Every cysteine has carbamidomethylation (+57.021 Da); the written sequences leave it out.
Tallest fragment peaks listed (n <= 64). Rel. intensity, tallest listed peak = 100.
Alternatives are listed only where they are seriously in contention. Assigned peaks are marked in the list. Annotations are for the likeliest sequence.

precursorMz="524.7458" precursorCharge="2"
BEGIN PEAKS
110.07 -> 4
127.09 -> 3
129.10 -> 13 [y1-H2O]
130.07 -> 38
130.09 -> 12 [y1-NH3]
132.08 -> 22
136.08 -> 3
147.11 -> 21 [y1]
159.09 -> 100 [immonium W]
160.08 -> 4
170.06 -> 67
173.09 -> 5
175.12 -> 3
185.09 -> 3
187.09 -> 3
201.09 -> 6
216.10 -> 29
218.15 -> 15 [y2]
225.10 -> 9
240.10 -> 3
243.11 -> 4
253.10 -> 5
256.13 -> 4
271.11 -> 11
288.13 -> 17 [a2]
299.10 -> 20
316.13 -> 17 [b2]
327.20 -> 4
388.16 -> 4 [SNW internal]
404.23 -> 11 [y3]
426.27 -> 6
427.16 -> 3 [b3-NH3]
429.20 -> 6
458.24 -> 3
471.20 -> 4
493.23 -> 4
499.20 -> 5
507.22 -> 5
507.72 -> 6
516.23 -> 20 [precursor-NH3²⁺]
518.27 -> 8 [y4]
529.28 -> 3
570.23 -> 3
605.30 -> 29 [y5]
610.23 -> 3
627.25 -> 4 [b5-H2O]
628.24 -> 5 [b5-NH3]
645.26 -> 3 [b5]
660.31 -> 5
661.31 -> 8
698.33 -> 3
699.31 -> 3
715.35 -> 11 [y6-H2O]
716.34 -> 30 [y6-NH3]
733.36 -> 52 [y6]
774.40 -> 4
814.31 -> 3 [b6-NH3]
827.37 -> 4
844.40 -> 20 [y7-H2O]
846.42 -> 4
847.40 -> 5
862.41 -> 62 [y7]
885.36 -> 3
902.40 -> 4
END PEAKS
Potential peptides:
* WEQSNWAK (99%)
Mods: none; Elemental formula: C48H65N13O14; Monoisotopic mass: 1047.4774 Da; Precursor error: -0.3 ppm; Explained intensity: 58%; Cleavages seen: 7 of 7; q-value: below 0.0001; Precursor neutral mass: 1047.477 Da

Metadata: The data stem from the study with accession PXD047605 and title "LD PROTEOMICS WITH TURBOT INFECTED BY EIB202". Taxonomy: Scophthalmus maximus. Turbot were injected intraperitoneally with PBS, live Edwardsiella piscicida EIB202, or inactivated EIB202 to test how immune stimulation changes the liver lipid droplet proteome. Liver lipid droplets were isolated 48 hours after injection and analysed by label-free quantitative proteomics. The sample: material: liver lipid droplets; time: 48 hours post-injection; treatment: PBS injection (control). The sample was digested using trypsin. Fragmentation by HCD; spectra measured on Q Exactive HF.